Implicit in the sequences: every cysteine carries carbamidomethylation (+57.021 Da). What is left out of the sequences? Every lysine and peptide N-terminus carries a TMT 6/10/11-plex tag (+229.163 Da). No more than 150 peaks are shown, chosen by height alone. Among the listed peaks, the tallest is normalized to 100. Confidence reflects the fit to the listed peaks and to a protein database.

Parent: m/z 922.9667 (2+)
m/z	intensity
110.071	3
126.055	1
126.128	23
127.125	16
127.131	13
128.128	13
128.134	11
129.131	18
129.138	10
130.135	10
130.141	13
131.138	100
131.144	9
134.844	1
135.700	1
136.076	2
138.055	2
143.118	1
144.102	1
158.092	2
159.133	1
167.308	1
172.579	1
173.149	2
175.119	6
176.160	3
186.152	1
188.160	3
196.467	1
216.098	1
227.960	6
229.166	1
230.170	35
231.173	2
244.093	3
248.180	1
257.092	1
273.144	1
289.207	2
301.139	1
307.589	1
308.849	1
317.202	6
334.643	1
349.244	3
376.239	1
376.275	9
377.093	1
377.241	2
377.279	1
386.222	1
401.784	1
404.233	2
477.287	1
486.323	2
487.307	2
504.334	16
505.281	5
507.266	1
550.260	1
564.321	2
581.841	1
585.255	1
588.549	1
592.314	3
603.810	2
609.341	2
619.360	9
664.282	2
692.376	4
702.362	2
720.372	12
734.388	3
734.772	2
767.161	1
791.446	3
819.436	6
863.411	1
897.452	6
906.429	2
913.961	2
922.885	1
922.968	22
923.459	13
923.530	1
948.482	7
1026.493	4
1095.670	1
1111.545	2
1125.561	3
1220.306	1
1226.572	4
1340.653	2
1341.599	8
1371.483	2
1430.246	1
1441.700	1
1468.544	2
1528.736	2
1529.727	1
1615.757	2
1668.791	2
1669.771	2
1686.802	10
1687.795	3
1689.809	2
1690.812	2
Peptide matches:
* SSTSQVEYDDQK: near certain, 99%
Formula: C72[13C]8H127N17[15N]2O30
Mass error: -0.9 ppm
Share of listed intensity explained: 79%
Bonds covered: 11 of 11
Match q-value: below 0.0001
Taxon: Drosophila melanogaster
Measured neutral mass: 1843.919 Da
Residues the ladder does not order: none
Peaks accounted for:
376.275  y_1+ +K
504.334  y_2+ +Q
619.360  y_3+ +D
734.388  y_4+ +D
897.452  y_5+ +Y
1026.493  y_6+ +E
1125.561  y_7+ +V
1340.653  y_9+ +SQ
1441.700  y_10+ +T
1528.736  y_11+ +S
317.202  b_1+ +S
404.233  b_2+ +S
505.281  b_3+ +T
592.314  b_4+ +S
720.372  b_5+ +Q
819.436  b_6+ +V
948.482  b_7+ +E
1111.545  b_8+ +Y
1226.572  b_9+ +D
1341.599  b_10+ +D
486.323  y_2-H2O+
487.307  y_2-NH3+
386.222  b_2-H2O+
702.362  b_5-H2O+
289.207  a_1+
376.239  a_2+
477.287  a_3+
564.321  a_4+
692.376  a_5+
791.446  a_6+
913.961  precursor-H2O++
922.968  precursor++
216.098  int(SQ)
244.093  int(DQ)
136.076  Y immonium
230.170  whole tag
126.128  reporter ion
127.125  reporter ion
127.131  reporter ion
128.128  reporter ion
128.134  reporter ion
129.131  reporter ion
129.138  reporter ion
130.135  reporter ion
130.141  reporter ion
131.138  reporter ion
131.144  reporter ion
231.173  whole tag isotope
377.279  y_1+ isotope
1529.727  y_11+ isotope

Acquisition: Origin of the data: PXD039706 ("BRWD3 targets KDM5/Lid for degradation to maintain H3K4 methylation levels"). Species sampled: Drosophila melanogaster. Experimental condition: material: embryos; time: 18-24 h after egg laying; extract: anti-HA immunoprecipitation; mixed conditions: BRWD3-HA IP and Oregon-R control IP, 3 replicates each. The digestion used trypsin. The instrument in this experiment was Orbitrap Fusion; ions were fragmented by HCD.